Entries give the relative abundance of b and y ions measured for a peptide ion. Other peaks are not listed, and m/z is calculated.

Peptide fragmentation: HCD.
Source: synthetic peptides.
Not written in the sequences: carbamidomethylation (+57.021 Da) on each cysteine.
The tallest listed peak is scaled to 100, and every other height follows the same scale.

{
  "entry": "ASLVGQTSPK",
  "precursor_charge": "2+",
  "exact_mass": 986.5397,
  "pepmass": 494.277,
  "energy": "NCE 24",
  "productMz": [147.113, 159.076, 244.166, 272.160, 331.198, 358.701, 371.229, 415.243, 428.250, 432.245, 458.759, 556.309, 560.304, 617.325, 657.357, 716.394, 744.389, 829.478, 916.510],
  "rel_int": [1, 8, 7, 19, 5, 4, 14, 26, 1, 4, 5, 1, 6, 100, 1, 62, 1, 18, 3],
  "assignment": ["y1", "b2", "y2", "b3", "y3", "y7++", "b4", "y8++", "b5", "y4", "y9++", "b6", "y5", "y6", "b7", "y7", "b8", "y8", "y9"]
}

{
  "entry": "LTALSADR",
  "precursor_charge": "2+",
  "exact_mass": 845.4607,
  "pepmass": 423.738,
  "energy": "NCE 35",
  "productMz": [175.119, 215.139, 290.146, 361.183, 448.215, 561.299, 632.336, 733.384],
  "rel_int": [34, 19, 4, 8, 53, 44, 100, 43],
  "assignment": ["y1", "b2", "y2", "y3", "y4", "y5", "y6", "y7"]
}

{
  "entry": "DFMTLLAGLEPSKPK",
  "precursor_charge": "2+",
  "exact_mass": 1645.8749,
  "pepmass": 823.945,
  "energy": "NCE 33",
  "productMz": [147.113, 244.166, 263.103, 394.143, 495.191, 556.345, 608.275, 685.388, 721.359, 798.472, 849.417, 855.493, 926.531, 1039.615, 1091.544, 1152.699, 1253.746],
  "rel_int": [10, 38, 52, 22, 38, 57, 21, 18, 16, 11, 7, 93, 100, 73, 8, 26, 29],
  "assignment": ["y1", "y2", "b2", "b3", "b4", "y5", "b5", "y6", "b6", "y7", "b8", "y8", "y9", "y10", "b10", "y11", "y12"]
}

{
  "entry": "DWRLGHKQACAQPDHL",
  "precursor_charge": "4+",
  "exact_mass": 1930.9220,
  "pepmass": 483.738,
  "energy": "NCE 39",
  "productMz": [132.102, 241.124, 269.161, 364.861, 384.188, 447.241, 458.215, 481.241, 511.270, 546.789, 626.804, 628.320, 662.322, 765.379, 893.474],
  "rel_int": [66, 19, 100, 7, 28, 21, 19, 68, 36, 17, 11, 20, 13, 40, 13],
  "assignment": ["y1", "y4++", "y2", "b9+++", "y3", "b7++", "b3", "y4", "b8++", "b9++", "b10++", "b5", "b11++", "b6", "b7"]
}

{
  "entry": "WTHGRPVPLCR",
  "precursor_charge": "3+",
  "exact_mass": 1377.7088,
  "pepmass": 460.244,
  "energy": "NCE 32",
  "productMz": [175.119, 273.147, 288.134, 319.662, 322.681, 335.150, 368.188, 417.722, 425.193, 448.234, 477.769, 545.286, 546.298, 596.822, 602.806, 644.355, 741.408],
  "rel_int": [19, 6, 2, 1, 1, 3, 2, 1, 1, 6, 34, 31, 100, 70, 1, 1, 17],
  "assignment": ["y1", "y4++", "b2", "b5++", "y5++", "y2", "b6++", "b7++", "b3", "y3", "y8++", "y4", "y9++", "y10++", "b10++", "y5", "y6"]
}

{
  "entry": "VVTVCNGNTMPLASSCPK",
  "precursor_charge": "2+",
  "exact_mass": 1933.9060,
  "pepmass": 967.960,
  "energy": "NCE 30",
  "productMz": [147.113, 199.144, 244.166, 300.192, 404.196, 491.228, 578.260, 649.297, 859.434, 990.475, 1091.522, 1205.565, 1262.587, 1376.630, 1536.660],
  "rel_int": [19, 20, 18, 32, 10, 6, 25, 21, 100, 30, 22, 7, 21, 10, 19],
  "assignment": ["y1", "b2", "y2", "b3", "y3", "y4", "y5", "y6", "y8", "y9", "y10", "y11", "y12", "y13", "y14"]
}

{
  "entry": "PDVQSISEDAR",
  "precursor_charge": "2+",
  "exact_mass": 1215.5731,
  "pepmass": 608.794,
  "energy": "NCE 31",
  "productMz": [175.119, 213.087, 246.156, 312.155, 361.183, 440.214, 453.220, 490.226, 527.246, 577.258, 640.330, 690.342, 777.374, 905.432, 971.432, 1004.501, 1119.528],
  "rel_int": [11, 100, 60, 44, 6, 23, 2, 7, 9, 45, 3, 24, 72, 41, 4, 25, 20],
  "assignment": ["y1", "b2", "y2", "b3", "y3", "b4", "y8++", "y4", "b5", "y5", "b6", "y6", "y7", "y8", "b9", "y9", "y10"]
}

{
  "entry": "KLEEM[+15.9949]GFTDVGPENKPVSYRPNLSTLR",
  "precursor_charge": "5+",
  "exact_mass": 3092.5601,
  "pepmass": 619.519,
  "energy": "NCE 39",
  "productMz": [175.119, 242.186, 288.203, 324.157, 371.229, 389.251, 400.735, 468.265, 476.283, 476.726, 478.785, 500.271, 560.317, 589.367, 591.992, 603.833, 624.343, 643.350, 647.307, 653.367, 701.894, 703.410, 704.328, 748.397, 765.941, 800.462, 822.963, 851.397, 887.484, 936.010, 964.521, 1067.471, 1071.569],
  "rel_int": [25, 3, 2, 4, 6, 2, 1, 2, 2, 2, 1, 8, 3, 1, 1, 16, 8, 13, 3, 10, 100, 10, 14, 2, 10, 13, 15, 5, 9, 6, 8, 6, 2],
  "assignment": ["y1", "b2", "y2", "b5++", "b3", "y3", "y7++", "y12+++", "y4", "b8++", "y8++", "b4", "y9++", "y5", "y15+++", "y10++", "y16+++", "y17+++", "b5", "y11++", "y12++", "y6", "b6", "y20+++", "y13++", "y7", "y14++", "b7", "y15++", "y16++", "y17++", "b9", "y19++"]
}

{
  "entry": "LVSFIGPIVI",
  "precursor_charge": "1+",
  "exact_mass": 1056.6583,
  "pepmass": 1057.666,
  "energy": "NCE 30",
  "productMz": [213.160, 231.170, 300.192, 441.307, 447.260, 498.329],
  "rel_int": [59, 53, 54, 100, 48, 45],
  "assignment": ["b2", "y2", "b3", "y4", "b4", "y5"]
}